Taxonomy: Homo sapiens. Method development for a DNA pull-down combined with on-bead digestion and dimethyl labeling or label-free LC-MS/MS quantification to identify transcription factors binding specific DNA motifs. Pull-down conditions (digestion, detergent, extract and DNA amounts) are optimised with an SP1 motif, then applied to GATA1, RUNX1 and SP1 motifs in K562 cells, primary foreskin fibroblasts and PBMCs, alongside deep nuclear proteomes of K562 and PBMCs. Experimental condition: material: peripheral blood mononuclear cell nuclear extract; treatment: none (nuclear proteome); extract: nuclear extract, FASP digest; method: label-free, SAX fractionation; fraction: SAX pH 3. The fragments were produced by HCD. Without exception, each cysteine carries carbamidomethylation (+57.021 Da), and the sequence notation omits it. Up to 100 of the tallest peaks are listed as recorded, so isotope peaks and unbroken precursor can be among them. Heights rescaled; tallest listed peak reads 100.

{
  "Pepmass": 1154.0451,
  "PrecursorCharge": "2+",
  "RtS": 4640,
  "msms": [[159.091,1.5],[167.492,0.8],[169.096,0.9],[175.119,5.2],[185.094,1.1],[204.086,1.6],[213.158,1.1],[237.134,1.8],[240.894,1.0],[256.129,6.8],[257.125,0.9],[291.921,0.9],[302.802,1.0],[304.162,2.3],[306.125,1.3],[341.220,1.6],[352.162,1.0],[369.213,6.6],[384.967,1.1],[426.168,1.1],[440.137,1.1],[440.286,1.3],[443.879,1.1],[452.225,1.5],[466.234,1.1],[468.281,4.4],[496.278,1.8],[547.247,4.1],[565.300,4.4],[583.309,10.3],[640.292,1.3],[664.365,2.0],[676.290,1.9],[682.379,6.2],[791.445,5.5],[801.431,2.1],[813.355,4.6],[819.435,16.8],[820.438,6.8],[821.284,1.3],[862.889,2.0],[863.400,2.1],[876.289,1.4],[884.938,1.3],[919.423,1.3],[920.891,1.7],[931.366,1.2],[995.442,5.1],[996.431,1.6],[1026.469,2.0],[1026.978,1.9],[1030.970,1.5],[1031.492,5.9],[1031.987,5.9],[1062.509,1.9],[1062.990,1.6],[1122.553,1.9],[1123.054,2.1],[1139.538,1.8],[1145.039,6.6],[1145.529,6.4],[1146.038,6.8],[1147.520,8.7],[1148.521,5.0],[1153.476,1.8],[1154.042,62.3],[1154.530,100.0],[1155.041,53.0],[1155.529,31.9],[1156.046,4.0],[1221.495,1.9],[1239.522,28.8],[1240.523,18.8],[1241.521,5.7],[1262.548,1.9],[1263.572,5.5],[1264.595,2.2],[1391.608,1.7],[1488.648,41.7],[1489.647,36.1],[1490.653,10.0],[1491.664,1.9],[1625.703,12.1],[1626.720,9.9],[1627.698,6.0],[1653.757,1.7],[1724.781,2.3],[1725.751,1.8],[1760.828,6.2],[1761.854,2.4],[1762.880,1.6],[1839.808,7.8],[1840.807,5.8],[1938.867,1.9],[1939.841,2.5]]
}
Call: SPALVDVHPEDTQLEENEER, 0.99
Modified residues: none
Molecular formula: C96H151N27O39
Monoisotopic mass: 2306.0662 Da
Mass error: +4.1 ppm
Intensity explained: 48%
Source protein: Beta-parvin (PARVB, Q9HBI1)
Protein positions: 54-73
Peak assignments:
* 169.096 = int PA
* 175.119 = y1
* 185.094 = b2
* 213.158 = int LV
* 237.134 = int VH
* 256.129 = b3
* 304.162 = y2
* 341.220 = a4
* 352.162 = int DVH
* 369.213 = b4
* 440.286 = a5
* 468.281 = b5
* 496.278 = int PALVD
* 547.247 = y4
* 565.300 = b6-H2O
* 583.309 = b6
* 664.365 = b7-H2O
* 676.290 = y5
* 682.379 = b7
* 791.445 = a8
* 801.431 = b8-H2O
* 813.355 = y13(2+)
* 819.435 = b8
* 820.438 = b8 iso1
* 862.889 = y14(2+)
* 1145.039 = p-H2O(2+)
* 1147.520 = y9
* 1148.521 = y9 iso1
* 1154.042 = p(2+)
* 1262.548 = y10
* 1488.648 = y12
* 1489.647 = y12 iso1
* 1490.653 = y12 iso2
* 1491.664 = y12 iso3
* 1625.703 = y13
* 1626.720 = y13 iso1
* 1724.781 = y14
* 1760.828 = b16
* 1839.808 = y15
* 1840.807 = y15 iso1
* 1938.867 = y16